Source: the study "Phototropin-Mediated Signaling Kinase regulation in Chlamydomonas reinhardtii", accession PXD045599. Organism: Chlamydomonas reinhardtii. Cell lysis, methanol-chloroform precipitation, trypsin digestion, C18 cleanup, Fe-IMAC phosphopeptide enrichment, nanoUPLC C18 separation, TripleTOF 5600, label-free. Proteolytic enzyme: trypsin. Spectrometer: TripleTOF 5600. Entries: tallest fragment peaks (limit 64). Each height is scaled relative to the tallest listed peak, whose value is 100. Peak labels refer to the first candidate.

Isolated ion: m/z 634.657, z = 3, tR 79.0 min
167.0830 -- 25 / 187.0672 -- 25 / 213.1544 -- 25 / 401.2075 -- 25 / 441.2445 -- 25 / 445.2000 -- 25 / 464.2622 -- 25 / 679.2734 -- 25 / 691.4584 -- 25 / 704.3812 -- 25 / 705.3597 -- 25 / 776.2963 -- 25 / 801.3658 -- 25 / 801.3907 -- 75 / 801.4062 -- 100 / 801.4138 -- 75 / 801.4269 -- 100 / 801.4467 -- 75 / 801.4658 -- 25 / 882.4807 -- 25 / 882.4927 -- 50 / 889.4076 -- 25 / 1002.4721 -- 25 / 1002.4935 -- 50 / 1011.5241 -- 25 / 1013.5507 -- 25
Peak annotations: 801.41 y7+; 401.21 y7++; 1013.55 y9+ +IV; 776.30 b7+; 889.41 b8+ +I; 1002.47 b9+ +I; 882.48 y8-H2O+
Proposed peptide: FGTEEDPIIVPSLEAER
Est. probability: 0.90
Runners-up: nothing close
Monoisotopic mass: 1900.9418 Da | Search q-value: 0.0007 | Source protein: Uncharacterized protein (CHLRE_13g567600v5, A8HRZ4) | Organism: Chlamydomonas reinhardtii